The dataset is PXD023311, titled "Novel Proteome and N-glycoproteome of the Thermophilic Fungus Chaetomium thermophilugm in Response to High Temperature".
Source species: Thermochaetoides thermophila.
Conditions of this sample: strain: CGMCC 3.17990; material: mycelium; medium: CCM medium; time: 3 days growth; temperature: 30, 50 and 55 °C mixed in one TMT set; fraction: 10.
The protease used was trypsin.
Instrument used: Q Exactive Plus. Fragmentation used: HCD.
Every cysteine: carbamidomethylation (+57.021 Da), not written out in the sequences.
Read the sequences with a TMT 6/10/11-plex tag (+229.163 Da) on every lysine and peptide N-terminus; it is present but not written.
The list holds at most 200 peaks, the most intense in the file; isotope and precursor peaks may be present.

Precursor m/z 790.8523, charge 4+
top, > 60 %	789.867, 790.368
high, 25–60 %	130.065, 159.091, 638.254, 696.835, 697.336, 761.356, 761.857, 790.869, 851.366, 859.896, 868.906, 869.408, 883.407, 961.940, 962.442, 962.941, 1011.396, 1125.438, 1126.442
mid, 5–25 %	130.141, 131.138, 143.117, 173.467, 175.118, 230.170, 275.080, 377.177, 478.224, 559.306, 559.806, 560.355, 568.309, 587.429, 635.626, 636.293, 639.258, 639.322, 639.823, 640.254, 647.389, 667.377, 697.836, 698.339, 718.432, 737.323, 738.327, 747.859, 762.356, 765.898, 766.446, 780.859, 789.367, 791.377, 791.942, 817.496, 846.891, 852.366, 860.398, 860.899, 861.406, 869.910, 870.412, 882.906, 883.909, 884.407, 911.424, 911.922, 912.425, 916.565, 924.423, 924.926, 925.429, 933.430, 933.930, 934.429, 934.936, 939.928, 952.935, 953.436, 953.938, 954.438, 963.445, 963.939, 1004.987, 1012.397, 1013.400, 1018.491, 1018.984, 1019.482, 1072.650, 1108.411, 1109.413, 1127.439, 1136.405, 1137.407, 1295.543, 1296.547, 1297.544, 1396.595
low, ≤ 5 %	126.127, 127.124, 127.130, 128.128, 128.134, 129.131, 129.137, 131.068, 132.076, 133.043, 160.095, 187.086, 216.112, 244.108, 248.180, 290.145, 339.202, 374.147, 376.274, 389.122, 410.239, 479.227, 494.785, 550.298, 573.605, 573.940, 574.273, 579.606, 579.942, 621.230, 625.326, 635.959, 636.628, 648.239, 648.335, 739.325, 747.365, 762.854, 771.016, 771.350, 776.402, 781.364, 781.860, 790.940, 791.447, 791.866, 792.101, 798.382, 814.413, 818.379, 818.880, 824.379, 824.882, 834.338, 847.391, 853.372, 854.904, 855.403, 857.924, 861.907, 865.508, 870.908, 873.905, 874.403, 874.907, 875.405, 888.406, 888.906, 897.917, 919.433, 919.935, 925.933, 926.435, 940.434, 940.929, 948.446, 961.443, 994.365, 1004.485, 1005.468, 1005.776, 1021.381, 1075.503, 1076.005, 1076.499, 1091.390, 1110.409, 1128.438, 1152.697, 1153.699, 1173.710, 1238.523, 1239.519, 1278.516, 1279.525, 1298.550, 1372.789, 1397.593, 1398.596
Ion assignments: reporter ion = 126.127 | reporter ion = 127.124 | reporter ion = 127.130 | reporter ion = 128.128 | reporter ion = 128.134 | reporter ion = 129.131 | reporter ion = 129.137 | reporter ion = 130.141 | reporter ion = 131.138 | immonium C(cam) = 133.043 | immonium W = 159.091 | immonium W iso1 = 160.095 | y(1) = 175.118 | int. GW-CO = 216.112 | intact tag = 230.170 | int. GW = 244.108 | int. NC = 275.080 | y(2) = 290.145 | int. CNV = 374.147 | y(3) = 377.177 | int. NCN = 389.122 | y(4) = 478.224 | y(4) iso1 = 479.227 | b(5)(2+) = 494.785 | b(6)-H2O(2+) = 550.298 | b(6)(2+) = 559.306 | b(6)(2+) iso1 = 559.806 | b(1) = 587.429 | y(5)-NH3 = 621.230 | y(5) = 638.254 | y(5) iso1 = 639.258 | b(7)(2+) = 639.322 | b(7)(2+) iso1 = 639.823 | b(8)(2+) = 696.835 | b(8)(2+) iso1 = 697.336 | b(8)(2+) iso2 = 697.836 | b(8)(2+) iso3 = 698.339 | y(6) = 737.323 | y(6) iso1 = 738.327 | y(6) iso2 = 739.325 | b(9)(2+) = 761.356 | b(9)(2+) iso1 = 761.857 | b(9)(2+) iso2 = 762.356 | b(9)(2+) iso3 = 762.854 | b(10)-H2O(2+) = 780.859 | b(10)-H2O(2+) iso1 = 781.364 | b(10)-H2O(2+) iso2 = 781.860 | y(7)-NH3 = 834.338 | y(7) = 851.366 | y(7) iso1 = 852.366 | y(7) iso2 = 853.372 | b(11)-H2O(2+) = 873.905 | b(11)-H2O(2+) iso1 = 874.403 | b(11)-H2O(2+) iso2 = 874.907 | b(11)-H2O(2+) iso3 = 875.405 | b(11)(2+) = 882.906 | b(11)(2+) iso1 = 883.407 | b(11)(2+) iso2 = 883.909 | b(11)(2+) iso3 = 884.407 | b(12)-H2O(2+) = 924.423 | b(12)-H2O(2+) iso1 = 924.926 | b(12)-H2O(2+) iso2 = 925.429 | b(12)-H2O(2+) iso3 = 925.933 | b(12)(2+) = 933.430 | b(12)(2+) iso1 = 933.930 | b(12)(2+) iso2 = 934.429 | b(12)(2+) iso3 = 934.936 | b(13)-H2O(2+) = 952.935 | b(13)-H2O(2+) iso1 = 953.436 | b(13)-H2O(2+) iso2 = 953.938 | b(13)-H2O(2+) iso3 = 954.438 | b(13)(2+) = 961.940 | b(13)(2+) iso1 = 962.442 | b(13)(2+) iso2 = 962.941 | b(13)(2+) iso3 = 963.445 | y(8)-NH3 = 994.365 | y(8) = 1011.396 | y(8) iso1 = 1012.397 | y(8) iso2 = 1013.400 | b(14)(2+) = 1018.491 | b(14)(2+) iso1 = 1018.984 | b(14)(2+) iso2 = 1019.482 | b(15)(2+) = 1075.503 | b(15)(2+) iso1 = 1076.005 | b(15)(2+) iso2 = 1076.499 | y(9)-NH3 = 1108.411 | y(9)-NH3 iso1 = 1109.413 | y(9)-NH3 iso2 = 1110.409 | y(9) = 1125.438 | y(9) iso1 = 1126.442 | y(9) iso2 = 1127.439 | y(9) iso3 = 1128.438 | y(10) = 1238.523 | y(10) iso1 = 1239.519 | y(11)-NH3 = 1278.516 | y(11)-NH3 iso1 = 1279.525 | y(11) = 1295.543 | y(11) iso1 = 1296.547 | y(11) iso2 = 1297.544 | y(11) iso3 = 1298.550 | y(12) = 1396.595 | y(12) iso1 = 1397.593 | y(12) iso2 = 1398.596
Best match: KGPSCECDEGWTGINCNVCTSDR 99%
Modified residues: only the fixed ones | Calculated monoisotopic mass: 3159.3884 Da | Backbone bonds with an ion: 18 of 22 | Source protein: Uncharacterized protein (CTHT_0055120, G0SBX3) | Species: Chaetomium thermophilum | Order taken from the database: G2-C5, G10-W11